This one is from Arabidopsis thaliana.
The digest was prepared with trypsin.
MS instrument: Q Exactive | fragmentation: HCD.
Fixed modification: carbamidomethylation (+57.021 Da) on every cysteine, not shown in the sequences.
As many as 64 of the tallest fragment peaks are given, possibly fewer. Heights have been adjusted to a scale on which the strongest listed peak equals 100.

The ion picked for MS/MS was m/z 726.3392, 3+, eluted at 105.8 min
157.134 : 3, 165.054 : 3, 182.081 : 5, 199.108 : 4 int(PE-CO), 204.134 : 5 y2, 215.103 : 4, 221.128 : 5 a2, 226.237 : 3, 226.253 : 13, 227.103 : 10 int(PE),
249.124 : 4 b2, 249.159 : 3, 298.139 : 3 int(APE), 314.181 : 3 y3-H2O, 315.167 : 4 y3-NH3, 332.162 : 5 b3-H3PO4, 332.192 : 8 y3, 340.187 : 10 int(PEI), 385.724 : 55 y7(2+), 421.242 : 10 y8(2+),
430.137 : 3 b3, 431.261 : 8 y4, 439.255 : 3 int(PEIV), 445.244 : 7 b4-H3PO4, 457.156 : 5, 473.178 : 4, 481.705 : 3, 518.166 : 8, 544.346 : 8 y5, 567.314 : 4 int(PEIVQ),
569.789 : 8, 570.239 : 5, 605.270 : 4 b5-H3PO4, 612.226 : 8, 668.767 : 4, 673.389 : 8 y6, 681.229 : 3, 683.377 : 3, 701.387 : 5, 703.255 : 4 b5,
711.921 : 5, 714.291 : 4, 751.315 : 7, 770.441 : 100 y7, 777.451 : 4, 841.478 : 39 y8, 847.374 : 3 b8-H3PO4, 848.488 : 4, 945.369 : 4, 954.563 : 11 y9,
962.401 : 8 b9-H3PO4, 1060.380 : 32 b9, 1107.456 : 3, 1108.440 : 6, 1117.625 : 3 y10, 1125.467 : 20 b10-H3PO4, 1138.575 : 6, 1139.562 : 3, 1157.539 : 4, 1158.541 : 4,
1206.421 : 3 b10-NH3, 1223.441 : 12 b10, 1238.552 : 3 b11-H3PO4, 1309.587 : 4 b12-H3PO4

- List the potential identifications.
  TFT(+79.97)ICGNADYLAPEIVQGK (confidence 0.85) / T(+79.97)FTICGNADYLAPEIVQGK (confidence 0.15)
The peaks do not settle the modification site.